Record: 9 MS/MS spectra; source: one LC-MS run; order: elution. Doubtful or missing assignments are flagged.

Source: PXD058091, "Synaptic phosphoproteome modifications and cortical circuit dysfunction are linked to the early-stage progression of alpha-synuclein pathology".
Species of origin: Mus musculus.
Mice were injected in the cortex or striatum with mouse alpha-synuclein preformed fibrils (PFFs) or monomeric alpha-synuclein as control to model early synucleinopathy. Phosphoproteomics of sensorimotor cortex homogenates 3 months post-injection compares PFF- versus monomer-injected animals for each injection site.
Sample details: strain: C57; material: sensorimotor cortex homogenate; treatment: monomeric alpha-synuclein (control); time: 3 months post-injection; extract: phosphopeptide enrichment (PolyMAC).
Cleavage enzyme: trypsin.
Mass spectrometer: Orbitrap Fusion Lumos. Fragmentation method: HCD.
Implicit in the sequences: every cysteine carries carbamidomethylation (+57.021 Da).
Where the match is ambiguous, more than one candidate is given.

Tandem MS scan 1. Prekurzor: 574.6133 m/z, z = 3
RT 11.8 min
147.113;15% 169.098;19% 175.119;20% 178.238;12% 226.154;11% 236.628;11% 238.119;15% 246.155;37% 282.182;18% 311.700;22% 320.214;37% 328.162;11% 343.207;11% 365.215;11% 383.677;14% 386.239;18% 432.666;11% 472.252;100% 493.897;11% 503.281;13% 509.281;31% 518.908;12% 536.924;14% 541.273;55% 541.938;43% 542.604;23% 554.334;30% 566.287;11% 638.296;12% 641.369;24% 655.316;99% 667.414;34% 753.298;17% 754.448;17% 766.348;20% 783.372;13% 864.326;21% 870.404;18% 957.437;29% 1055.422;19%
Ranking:
#1 KKEPAISSQNS(+79.97)PEAR (high)
Mass error: +2.1 ppm
Protein match: Transcription elongation factor A protein 1 (Tcea1, P10711)
Measured neutral mass: 1720.818 Da
Matched peaks: 169.10 [int PA], 175.12 [y1], 236.63 [y4++], 246.16 [y2], 282.18 [int PAI], 328.16 [y6-H3PO4++], 386.24 [b3], 432.67 [y7-NH3++], 472.25 [y4], 541.27 [y5-H3PO4], 554.33 [b5], 655.32 [y6-H3PO4], 667.41 [b6], 753.30 [y6], 754.45 [b7], 783.37 [y7-H3PO4], 864.33 [y7-NH3], 870.40 [y8-H3PO4], 957.44 [y9-H3PO4], 1055.42 [y9]

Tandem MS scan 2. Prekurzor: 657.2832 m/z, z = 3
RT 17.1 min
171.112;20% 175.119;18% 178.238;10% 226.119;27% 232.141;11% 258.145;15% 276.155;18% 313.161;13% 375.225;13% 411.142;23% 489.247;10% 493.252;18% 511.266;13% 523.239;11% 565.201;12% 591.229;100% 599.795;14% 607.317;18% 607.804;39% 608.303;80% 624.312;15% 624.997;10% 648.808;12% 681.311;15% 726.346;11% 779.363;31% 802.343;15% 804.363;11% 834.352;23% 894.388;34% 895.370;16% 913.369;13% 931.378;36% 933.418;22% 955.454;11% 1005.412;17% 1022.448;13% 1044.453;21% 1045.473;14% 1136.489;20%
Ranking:
#1 SRS(+79.97)PTPQNQDGDTMVEK (medium)
#2 S(+79.97)RSPTPQNQDGDTMVEK (very low)
Protein match: Protein Aster-B (Gramd1b, Q80TI0)
Measured neutral mass: 1968.828 Da
Matched peaks (top candidate): 226.12 [int PQ], 258.15 [y2-H2O], 276.16 [y2], 313.16 [b3-H3PO4], 375.23 [y3], 411.14 [b3], 511.27 [b5-H3PO4], 591.23 [b5-H2O], 607.32 [y5], 681.31 [y12++], 779.36 [y7], 834.35 [b7], 894.39 [y8], 931.38 [b8-NH3], 1005.41 [y9-NH3], 1022.45 [y9], 1136.49 [y10]

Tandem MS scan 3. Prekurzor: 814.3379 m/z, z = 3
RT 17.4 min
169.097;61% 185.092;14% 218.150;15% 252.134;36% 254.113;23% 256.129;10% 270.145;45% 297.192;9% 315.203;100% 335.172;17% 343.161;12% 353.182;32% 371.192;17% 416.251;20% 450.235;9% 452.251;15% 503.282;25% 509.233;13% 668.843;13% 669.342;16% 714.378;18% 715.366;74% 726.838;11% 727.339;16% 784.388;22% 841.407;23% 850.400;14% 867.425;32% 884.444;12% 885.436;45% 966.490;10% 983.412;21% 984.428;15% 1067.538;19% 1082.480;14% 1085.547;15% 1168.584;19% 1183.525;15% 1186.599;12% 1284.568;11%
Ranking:
#1 LQGT(+79.97)PECS(+79.97)LRYCTDPSTAPK (very low)
#2 LQGT(+79.97)PECSLRY(+79.97)CTDPSTAPK (very low)
#3 LQGT(+79.97)PECSLRYCT(+79.97)DPSTAPK (very low)
Measured neutral mass: 2439.992 Da
Matched peaks (top candidate): 252.13 [int TAP-H2O], 270.15 [int TAP], 297.19 [y3-H2O], 315.20 [y3], 416.25 [y4], 503.28 [y5], 715.37 [y7]

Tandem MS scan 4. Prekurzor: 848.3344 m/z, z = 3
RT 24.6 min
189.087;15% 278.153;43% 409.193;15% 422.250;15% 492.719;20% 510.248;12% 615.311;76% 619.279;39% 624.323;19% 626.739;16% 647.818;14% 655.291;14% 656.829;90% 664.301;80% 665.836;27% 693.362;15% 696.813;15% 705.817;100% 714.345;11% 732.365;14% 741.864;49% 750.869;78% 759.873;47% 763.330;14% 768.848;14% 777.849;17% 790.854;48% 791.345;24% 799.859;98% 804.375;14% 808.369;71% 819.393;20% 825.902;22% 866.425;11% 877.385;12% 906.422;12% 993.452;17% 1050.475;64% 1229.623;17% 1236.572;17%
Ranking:
#1 STPES(+79.97)GES(+79.97)DKESVGSSSLGNEGSR (low)
#2 ST(+79.97)PES(+79.97)GESDKESVGSSSLGNEGSR (very low)
#3 ST(+79.97)PESGES(+79.97)DKESVGSSSLGNEGSR (very low)
#4 S(+79.97)T(+79.97)PESGESDKESVGSSSLGNEGSR (very low)
Measured neutral mass: 2541.981 Da
Matched peaks (top candidate): 189.09 [b2], 619.28 [y6], 714.35 [y7-H2O], 732.37 [y7], 819.39 [y8], 906.42 [y9], 993.45 [y10], 1050.48 [y11], 1236.57 [y13]

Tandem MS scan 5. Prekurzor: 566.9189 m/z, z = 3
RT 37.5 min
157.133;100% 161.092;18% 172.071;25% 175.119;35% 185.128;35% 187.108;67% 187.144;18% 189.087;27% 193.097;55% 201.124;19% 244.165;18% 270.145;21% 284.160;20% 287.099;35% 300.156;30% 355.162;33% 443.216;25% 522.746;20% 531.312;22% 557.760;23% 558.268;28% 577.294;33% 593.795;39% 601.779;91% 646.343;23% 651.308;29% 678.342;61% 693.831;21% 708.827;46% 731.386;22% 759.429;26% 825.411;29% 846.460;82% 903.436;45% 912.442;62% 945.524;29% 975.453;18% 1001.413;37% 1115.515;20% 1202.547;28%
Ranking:
#1 ALDVSAS(+79.97)DEEMARPK (high)
Mass error: +1.0 ppm
Protein match: Acylamino-acid-releasing enzyme (Apeh, Q8R146)
Measured neutral mass: 1697.735 Da
Matched peaks: 157.13 [a2], 185.13 [b2], 244.17 [y2], 300.16 [b3], 522.75 [y9-H3PO4++], 601.78 [y11-H3PO4++], 651.31 [y12-H3PO4++], 708.83 [y13-H3PO4++], 731.39 [y6], 975.45 [y8], 1115.52 [y10-H3PO4], 1202.55 [y11-H3PO4]
Probably mixed in: STVSIEEAVAK (2+), giving 189.09 [b2], 646.34 [y6], 759.43 [y7], 846.46 [y8], 945.52 [y9]

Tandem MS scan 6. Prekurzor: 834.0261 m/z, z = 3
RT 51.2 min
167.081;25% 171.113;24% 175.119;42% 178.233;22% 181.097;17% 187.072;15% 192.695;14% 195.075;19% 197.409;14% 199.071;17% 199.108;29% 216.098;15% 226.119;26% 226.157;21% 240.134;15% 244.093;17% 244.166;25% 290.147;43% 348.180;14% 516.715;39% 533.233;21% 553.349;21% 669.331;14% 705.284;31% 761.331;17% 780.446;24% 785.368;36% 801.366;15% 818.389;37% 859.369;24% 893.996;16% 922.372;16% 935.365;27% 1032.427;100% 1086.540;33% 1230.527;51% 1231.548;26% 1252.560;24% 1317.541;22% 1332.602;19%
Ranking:
#1 QSYGES(+79.97)PQLLSPTPTEGDQDDR (medium)
#2 QSYGESPQLLS(+79.97)PTPTEGDQDDR (very low)
Measured neutral mass: 2499.056 Da
Matched peaks (top candidate): 171.11 [int PT-CO], 175.12 [y1], 181.10 [int PT-H2O], 187.07 [int GE], 199.07 [b2-NH3], 199.11 [int PT], 216.10 [b2], 226.12 [int PQ], 244.09 [int DQ], 290.15 [y2], 516.72 [y9++], 533.23 [y4], 705.28 [y6], 801.37 [p-H3PO4+++], 859.37 [b8-H3PO4], 935.37 [y8], 1032.43 [y9], 1230.53 [y11], 1317.54 [y12]

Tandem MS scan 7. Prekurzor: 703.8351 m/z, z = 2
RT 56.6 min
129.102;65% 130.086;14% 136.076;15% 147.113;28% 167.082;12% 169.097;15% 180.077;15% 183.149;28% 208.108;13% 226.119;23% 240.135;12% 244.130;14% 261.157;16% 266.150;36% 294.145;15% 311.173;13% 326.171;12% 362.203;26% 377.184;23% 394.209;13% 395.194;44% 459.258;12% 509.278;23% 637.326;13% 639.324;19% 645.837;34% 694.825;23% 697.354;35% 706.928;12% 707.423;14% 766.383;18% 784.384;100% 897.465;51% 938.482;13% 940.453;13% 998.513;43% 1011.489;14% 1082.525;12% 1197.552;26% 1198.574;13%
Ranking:
#1 QS(+79.97)LTLSSTFTNK (high)
Mass error: +4.7 ppm
Protein match: High affinity choline transporter 1 (Slc5a7, Q8BGY9)
Measured neutral mass: 1405.656 Da
Matched peaks: 129.10 [y1-H2O], 130.09 [y1-NH3], 147.11 [y1], 244.13 [y2-NH3], 261.16 [y2], 311.17 [b3-H3PO4], 362.20 [y3], 509.28 [y4], 694.83 [p-H2O++], 697.35 [y6], 766.38 [y7-H2O], 784.38 [y7], 897.47 [y8], 998.51 [y9]

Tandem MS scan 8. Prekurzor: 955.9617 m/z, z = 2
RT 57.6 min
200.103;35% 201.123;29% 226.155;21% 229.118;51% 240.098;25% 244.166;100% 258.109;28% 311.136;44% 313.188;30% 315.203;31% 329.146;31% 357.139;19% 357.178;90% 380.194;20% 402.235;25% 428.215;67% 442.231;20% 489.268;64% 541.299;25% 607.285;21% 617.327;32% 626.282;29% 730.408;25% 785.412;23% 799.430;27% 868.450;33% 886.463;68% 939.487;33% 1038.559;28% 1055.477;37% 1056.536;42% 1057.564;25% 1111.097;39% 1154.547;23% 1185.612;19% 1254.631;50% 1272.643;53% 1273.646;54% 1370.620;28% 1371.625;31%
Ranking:
#1 VEQALSEVASS(+79.97)LQSSAPK (fairly high)
Mass error: +2.8 ppm
Protein match: Tetratricopeptide repeat protein 7B (Ttc7b, E9Q6P5)
Measured neutral mass: 1909.909 Da
Matched peaks: 200.10 [int QA], 201.12 [a2], 226.16 [y2-H2O], 229.12 [b2], 240.10 [int EQ-H2O], 244.17 [y2], 258.11 [int EQ], 311.14 [int EQA-H2O], 313.19 [int QAL], 315.20 [y3], 329.15 [int EQA], 357.18 [b3], 402.24 [y4], 428.22 [b4], 442.23 [int EQAL], 489.27 [y5], 541.30 [b5], 617.33 [y6], 730.41 [y7], 799.43 [y8-H3PO4], 886.46 [y9-H3PO4], 1055.48 [y10], 1154.55 [y11], 1185.61 [y12-H3PO4], 1272.64 [y13-H3PO4], 1273.65 [y13-H3PO4 isotope], 1370.62 [y13], 1371.63 [y13 isotope]

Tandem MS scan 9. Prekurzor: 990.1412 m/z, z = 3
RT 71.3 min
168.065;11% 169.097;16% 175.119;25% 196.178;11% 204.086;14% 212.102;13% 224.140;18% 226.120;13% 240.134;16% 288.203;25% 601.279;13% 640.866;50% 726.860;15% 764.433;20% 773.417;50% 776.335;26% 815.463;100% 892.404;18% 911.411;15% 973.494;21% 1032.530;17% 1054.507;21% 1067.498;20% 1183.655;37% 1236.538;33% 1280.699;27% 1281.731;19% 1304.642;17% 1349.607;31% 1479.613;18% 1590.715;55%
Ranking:
#1 DQGFRGDGGSTTGLSAT(+79.97)PPASLPGSLTNVK (very low)
#2 DQGFRGDGGSTTGLS(+79.97)ATPPASLPGSLTNVK (very low)
Measured neutral mass: 2967.402 Da
Matched peaks (top candidate): 169.10 [int PA], 640.87 [y13++], 776.34 [b7], 815.46 [y8], 1183.66 [y12], 1236.54 [b13], 1349.61 [b14], 1590.72 [b17-H3PO4]